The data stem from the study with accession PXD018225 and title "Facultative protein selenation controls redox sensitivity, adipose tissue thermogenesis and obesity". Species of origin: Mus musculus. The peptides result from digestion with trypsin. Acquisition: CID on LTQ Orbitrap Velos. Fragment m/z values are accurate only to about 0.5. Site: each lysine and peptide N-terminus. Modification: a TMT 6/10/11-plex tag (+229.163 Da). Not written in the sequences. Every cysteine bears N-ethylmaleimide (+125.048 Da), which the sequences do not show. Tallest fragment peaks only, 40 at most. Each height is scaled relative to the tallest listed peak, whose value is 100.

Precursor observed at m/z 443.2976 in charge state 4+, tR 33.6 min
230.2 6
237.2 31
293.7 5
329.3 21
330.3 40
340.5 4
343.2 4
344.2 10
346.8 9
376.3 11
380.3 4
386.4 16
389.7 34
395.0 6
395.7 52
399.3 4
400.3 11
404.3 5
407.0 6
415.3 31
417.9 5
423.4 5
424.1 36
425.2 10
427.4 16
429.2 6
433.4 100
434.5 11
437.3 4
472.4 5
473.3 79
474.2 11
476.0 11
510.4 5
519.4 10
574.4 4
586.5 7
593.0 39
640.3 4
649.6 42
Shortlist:
1. KLLHSFLPK (prob. 0.99)
Modified residues: only the fixed ones; Elemental formula: C77[13C]12H147N16[15N]3O17; Error: +4.3 ppm; Share of listed intensity explained: 56%; Precursor neutral mass: 1769.161 Da
What each peak is: 237.2 y2++; 346.8 b5+++; 376.3 y1; 395.7 b6+++ or y8+++; 433.4 b7+++; 473.3 y2; 474.2 y2 isotope; 476.0 b4++; 519.4 b5++; 586.5 y3; 593.0 b6++; 649.6 b7++